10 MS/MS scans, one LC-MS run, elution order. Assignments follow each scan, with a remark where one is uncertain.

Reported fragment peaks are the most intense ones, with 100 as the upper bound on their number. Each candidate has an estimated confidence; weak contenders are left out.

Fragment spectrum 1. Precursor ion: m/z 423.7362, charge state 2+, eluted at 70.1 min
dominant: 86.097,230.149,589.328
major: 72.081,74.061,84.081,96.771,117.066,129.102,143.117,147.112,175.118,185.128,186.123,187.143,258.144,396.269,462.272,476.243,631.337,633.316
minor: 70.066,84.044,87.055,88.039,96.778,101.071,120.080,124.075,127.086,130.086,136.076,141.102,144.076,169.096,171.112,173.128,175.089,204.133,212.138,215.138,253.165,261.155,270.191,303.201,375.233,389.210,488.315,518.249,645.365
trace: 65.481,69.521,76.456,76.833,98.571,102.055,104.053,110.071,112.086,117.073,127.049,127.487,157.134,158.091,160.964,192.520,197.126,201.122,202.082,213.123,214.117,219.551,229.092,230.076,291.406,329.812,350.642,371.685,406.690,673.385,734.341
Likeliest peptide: TLIEGAGGK selected as M+1
Confidence: 0.80
Other possibilities: other, probability 0.20
Fragment assignments: 147.112 [y(1)], 204.133 [y(2)], 261.155 [y(3)], 389.210 [y(5)], 631.337 [y(7)], 215.138 [b(2)], 129.102 [y(1)-H2O], 130.086 [y(1)-NH3], 186.123 [y(2)-H2O], 197.126 [b(2)-H2O], 74.061 [a(1)], 187.143 [a(2)], 84.044 [imm. E-H2O], 84.081 [imm. K-NH3], 86.097 [imm. L/I], 102.055 [imm. E]

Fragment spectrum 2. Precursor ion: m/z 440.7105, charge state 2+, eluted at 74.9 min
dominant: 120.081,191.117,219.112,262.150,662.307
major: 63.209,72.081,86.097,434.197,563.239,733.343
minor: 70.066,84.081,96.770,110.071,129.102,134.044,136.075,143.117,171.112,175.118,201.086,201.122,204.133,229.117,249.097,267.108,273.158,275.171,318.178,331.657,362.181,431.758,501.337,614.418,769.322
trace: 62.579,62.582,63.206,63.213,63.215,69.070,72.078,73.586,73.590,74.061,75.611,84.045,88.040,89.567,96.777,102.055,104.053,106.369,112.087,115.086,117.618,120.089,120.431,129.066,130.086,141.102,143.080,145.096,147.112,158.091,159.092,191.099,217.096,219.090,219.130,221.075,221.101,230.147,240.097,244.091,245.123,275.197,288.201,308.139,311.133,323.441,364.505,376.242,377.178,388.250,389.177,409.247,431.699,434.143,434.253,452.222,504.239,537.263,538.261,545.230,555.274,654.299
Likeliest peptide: FAVEGDSR
Confidence: 0.99
Fragment assignments: 175.118 [y(1)], 262.150 [y(2)], 377.178 [y(3)], 434.197 [y(4)], 563.239 [y(5)], 662.307 [y(6)], 331.657 [y(6)++], 733.343 [y(7)], 219.112 [b(2)], 318.178 [b(3)], 504.239 [b(5)], 158.091 [y(1)-NH3], 245.123 [y(2)-NH3], 545.230 [y(5)-H2O], 191.117 [a(2)], 143.117 [internal AV-CO], 171.112 [internal AV], 201.122 [internal VE-CO], 229.117 [internal VE], 72.081 [imm. V], 84.045 [imm. E-H2O], 88.040 [imm. D], 102.055 [imm. E], 112.087 [imm. R-NH3], 120.081 [imm. F]

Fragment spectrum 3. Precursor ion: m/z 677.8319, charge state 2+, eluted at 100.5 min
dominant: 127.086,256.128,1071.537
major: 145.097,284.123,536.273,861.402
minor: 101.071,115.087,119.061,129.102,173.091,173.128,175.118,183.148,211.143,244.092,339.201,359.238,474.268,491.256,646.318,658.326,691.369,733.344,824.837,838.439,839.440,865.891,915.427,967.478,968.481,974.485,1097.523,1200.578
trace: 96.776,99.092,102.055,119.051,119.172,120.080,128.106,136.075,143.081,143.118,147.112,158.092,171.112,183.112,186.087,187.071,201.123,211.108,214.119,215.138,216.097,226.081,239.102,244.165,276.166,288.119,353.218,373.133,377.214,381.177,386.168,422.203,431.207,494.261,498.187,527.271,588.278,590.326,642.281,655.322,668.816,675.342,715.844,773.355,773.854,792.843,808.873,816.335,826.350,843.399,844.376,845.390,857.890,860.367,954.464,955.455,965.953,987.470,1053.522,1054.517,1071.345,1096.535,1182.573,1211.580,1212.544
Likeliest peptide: [Carbamidomethyl]-PEPIQSGDDALR
Confidence: 0.85
Other possibilities: other, probability 0.15
Fragment assignments: 175.118 [y(1)], 359.238 [y(3)], 474.268 [y(4)], 646.318 [y(6)], 733.344 [y(7)], 861.402 [y(8)], 431.207 [y(8)++], 974.485 [y(9)], 1071.537 [y(10)], 536.273 [y(10)++], 1200.578 [y(11)], 284.123 [b(2)], 381.177 [b(3)], 494.261 [b(4)], 158.092 [y(1)-NH3], 843.399 [y(8)-H2O], 844.376 [y(8)-NH3], 422.203 [y(8)-H2O++], 1053.522 [y(10)-H2O], 1054.517 [y(10)-NH3], 527.271 [y(10)-H2O++], 1182.573 [y(11)-H2O], 127.086 [a(1)], 256.128 [a(2)], 183.148 [internal PI-CO], 187.071 [internal DA], 211.143 [internal PI], 216.097 [internal QS], 339.201 [internal PIQ], 101.071 [imm. Q], 102.055 [imm. E]

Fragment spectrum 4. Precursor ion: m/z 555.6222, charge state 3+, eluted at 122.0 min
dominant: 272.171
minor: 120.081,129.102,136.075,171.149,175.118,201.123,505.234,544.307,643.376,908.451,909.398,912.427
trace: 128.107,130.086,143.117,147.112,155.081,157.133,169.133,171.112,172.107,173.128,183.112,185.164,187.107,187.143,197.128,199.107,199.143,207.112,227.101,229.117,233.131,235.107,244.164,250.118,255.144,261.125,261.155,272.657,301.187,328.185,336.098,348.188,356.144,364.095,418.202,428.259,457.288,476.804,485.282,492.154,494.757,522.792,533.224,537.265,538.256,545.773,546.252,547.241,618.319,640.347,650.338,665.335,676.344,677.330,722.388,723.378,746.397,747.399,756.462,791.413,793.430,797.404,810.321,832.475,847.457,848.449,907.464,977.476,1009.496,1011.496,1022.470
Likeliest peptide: SKNN[Deamidated]SYDVIVPVSGGK
Confidence: 0.45
Other possibilities: SKN[Deamidated]NSYDVIVPVSGGK, probability 0.35; other, probability 0.20
Fragment assignments, assuming the first: 147.112 [y(1)], 261.155 [y(3)], 348.188 [y(4)], 544.307 [y(6)], 272.657 [y(6)++], 643.376 [y(7)], 756.462 [y(8)], 810.321 [b(7)], 909.398 [b(8)], 1022.470 [b(9)], 129.102 [y(1)-H2O], 130.086 [y(1)-NH3], 187.107 [y(2)-NH3], 199.107 [b(2)-NH3], 650.338 [b(12)-H2O++], 136.075 [imm. Y]

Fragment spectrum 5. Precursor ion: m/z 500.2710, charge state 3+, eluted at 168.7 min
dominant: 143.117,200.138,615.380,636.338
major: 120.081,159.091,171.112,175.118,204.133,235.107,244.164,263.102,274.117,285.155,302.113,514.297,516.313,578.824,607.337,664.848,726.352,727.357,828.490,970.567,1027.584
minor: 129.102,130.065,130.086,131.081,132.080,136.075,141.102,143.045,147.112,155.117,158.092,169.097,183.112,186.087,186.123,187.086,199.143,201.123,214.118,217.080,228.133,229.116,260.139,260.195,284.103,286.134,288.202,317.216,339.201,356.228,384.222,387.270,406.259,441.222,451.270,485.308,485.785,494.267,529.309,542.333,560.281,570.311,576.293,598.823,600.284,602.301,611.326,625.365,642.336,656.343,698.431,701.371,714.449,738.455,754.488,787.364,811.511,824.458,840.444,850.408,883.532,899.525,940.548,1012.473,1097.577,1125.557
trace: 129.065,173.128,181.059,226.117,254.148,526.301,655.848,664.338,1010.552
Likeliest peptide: no confident match

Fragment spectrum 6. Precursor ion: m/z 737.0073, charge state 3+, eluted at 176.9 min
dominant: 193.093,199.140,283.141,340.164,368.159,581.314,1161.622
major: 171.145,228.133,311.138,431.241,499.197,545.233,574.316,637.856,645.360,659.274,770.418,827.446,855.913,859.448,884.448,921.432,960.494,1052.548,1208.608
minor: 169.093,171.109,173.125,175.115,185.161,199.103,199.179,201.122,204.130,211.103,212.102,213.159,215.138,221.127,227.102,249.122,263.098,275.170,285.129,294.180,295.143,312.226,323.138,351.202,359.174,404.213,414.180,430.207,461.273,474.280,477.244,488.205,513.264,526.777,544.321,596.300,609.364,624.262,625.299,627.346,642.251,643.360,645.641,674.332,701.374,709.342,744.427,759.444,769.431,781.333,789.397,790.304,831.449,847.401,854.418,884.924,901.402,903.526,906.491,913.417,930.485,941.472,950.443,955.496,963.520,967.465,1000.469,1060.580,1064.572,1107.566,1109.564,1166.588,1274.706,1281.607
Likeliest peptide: [Carbamidomethyl]-YFMPGQFDNPANPEIHFK
Confidence: 0.70
Other possibilities: other, probability 0.30
Fragment assignments: 294.180 [y(2)], 431.241 [y(3)], 544.321 [y(4)], 770.418 [y(6)], 955.496 [y(8)], 1052.548 [y(9)], 526.777 [y(9)++], 1166.588 [y(10)], 1281.607 [y(11)], 855.913 [y(15)++], 921.432 [y(16)++], 368.159 [b(2)], 499.197 [b(3)], 781.333 [b(6)], 847.401 [y(15)-NH3++], 340.164 [a(2)], 283.141 [internal PGQ], 414.180 [internal MPGQ], 430.207 [internal PGQF], 477.244 [internal PEIH], 545.233 [internal PGQFD], 659.274 [internal PGQFDN]

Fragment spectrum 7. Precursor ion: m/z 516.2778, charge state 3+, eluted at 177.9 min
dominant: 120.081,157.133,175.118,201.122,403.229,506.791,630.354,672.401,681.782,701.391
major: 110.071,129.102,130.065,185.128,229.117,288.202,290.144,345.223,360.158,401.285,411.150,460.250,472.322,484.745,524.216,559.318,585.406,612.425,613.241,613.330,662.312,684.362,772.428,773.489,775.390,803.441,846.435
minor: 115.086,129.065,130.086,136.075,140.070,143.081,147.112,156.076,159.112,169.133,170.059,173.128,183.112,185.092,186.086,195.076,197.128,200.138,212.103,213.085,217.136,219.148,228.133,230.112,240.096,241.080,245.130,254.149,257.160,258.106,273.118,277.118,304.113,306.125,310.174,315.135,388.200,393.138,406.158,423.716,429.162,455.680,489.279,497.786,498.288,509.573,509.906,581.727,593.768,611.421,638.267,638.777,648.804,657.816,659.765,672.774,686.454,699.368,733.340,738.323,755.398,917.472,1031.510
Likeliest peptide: AK[Carbamidomethyl]FEELAANLIDR
Confidence: 0.25
Other possibilities: AKFEE[Carbamidomethyl]LAANLIDR, probability 0.25; AKFE[Carbamidomethyl]ELAANLIDR, probability 0.20; [Carbamidomethyl]-AKFEELAANLIDR, probability 0.10; other, probability 0.20
Fragment assignments, assuming the first: 175.118 [y(1)], 290.144 [y(2)], 403.229 [y(3)], 630.354 [y(5)], 701.391 [y(6)], 772.428 [y(7)], 257.160 [b(2)], 662.312 [b(5)], 775.390 [b(6)], 388.200 [b(6)++], 846.435 [b(7)], 423.716 [b(7)++], 917.472 [b(8)], 1031.510 [b(9)], 273.118 [y(2)-NH3], 613.330 [y(5)-NH3], 684.362 [y(6)-NH3], 755.398 [y(7)-NH3], 120.081 [b(2)-H2O++], 406.158 [internal FEE]

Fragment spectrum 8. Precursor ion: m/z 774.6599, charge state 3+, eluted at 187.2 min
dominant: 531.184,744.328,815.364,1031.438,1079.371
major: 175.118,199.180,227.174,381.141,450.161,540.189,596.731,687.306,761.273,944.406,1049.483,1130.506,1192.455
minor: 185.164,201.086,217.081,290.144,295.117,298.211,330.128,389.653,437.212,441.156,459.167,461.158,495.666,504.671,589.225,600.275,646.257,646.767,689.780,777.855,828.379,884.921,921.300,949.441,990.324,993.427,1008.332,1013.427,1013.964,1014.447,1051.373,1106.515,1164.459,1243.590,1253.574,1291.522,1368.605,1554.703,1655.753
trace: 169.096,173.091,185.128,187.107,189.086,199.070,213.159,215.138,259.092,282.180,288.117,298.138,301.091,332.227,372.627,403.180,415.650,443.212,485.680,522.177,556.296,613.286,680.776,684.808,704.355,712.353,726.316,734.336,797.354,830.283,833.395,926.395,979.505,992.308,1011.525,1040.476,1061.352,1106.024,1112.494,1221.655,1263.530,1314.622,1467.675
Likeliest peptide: M[Oxidation]E[Dehydrated]TTQGDC[Carbamidomethyl]SALVSEAGSYFDR
Confidence: 0.30
Other possibilities: M[Oxidation]ET[Dehydrated]TQGDC[Carbamidomethyl]SALVSEAGSYFDR, probability 0.25; M[Oxidation]ETT[Dehydrated]QGDC[Carbamidomethyl]SALVSEAGSYFDR, probability 0.25; M[Oxidation]ETTQGD[Dehydrated]C[Carbamidomethyl]SALVSEAGSYFDR, probability 0.05
Fragment assignments, assuming the first: 175.118 [y(1)], 290.144 [y(2)], 437.212 [y(3)], 600.275 [y(4)], 687.306 [y(5)], 744.328 [y(6)], 815.364 [y(7)], 944.406 [y(8)], 1031.438 [y(9)], 1130.506 [y(10)], 1243.590 [y(11)], 1314.622 [y(12)], 589.225 [b(5)], 761.273 [b(7)], 921.300 [b(8)], 1008.332 [b(9)], 1079.371 [b(10)], 1192.455 [b(11)], 1291.522 [b(12)], 726.316 [y(6)-H2O], 797.354 [y(7)-H2O], 926.395 [y(8)-H2O], 1013.427 [y(9)-H2O], 1112.494 [y(10)-H2O], 990.324 [b(9)-H2O], 1061.352 [b(10)-H2O], 1051.373 [a(10)], 1164.459 [a(11)], 1263.530 [a(12)], 169.096 [internal VS-H2O], 173.091 [internal EA-CO], 185.128 [internal AL], 185.164 [internal LV-CO], 187.107 [internal VS], 189.086 [internal SE-CO], 199.070 [internal SE-H2O], 201.086 [internal EA], 213.159 [internal LV], 217.081 [internal SE], 288.117 [internal SEA]

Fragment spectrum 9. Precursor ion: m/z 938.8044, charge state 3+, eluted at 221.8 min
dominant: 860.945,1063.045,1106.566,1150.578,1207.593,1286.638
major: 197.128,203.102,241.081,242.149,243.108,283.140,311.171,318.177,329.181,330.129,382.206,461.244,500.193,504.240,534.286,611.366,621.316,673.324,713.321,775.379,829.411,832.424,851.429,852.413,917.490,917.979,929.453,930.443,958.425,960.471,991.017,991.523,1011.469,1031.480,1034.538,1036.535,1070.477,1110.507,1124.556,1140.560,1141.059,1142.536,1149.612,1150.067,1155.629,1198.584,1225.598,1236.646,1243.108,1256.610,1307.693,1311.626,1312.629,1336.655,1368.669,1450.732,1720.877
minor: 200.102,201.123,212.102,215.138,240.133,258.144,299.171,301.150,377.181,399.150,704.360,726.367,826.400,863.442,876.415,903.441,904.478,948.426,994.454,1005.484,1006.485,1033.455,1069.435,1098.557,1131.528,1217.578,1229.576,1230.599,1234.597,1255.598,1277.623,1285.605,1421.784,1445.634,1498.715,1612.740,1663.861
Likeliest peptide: unassigned

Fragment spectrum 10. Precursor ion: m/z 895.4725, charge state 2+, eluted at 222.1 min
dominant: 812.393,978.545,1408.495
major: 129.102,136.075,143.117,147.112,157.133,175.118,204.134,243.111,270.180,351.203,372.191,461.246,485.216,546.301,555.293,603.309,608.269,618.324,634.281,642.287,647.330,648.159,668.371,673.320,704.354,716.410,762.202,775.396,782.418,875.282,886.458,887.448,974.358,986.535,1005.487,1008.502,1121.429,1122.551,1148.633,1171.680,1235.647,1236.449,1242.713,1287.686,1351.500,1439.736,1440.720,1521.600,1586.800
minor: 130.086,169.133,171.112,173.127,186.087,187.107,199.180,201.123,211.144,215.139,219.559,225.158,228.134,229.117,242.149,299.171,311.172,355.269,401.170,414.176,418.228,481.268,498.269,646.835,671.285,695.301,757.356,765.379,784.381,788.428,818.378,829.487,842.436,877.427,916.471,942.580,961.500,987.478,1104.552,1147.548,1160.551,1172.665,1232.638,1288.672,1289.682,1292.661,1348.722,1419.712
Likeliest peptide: not identified

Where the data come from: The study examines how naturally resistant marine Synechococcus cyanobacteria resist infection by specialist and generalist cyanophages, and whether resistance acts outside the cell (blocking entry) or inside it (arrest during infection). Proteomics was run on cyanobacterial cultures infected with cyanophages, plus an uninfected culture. Sample details: organism: Synechococcus; treatment: cyanophage infection. For digestion, trypsin was used. How were the spectra acquired? On Q Exactive, using HCD.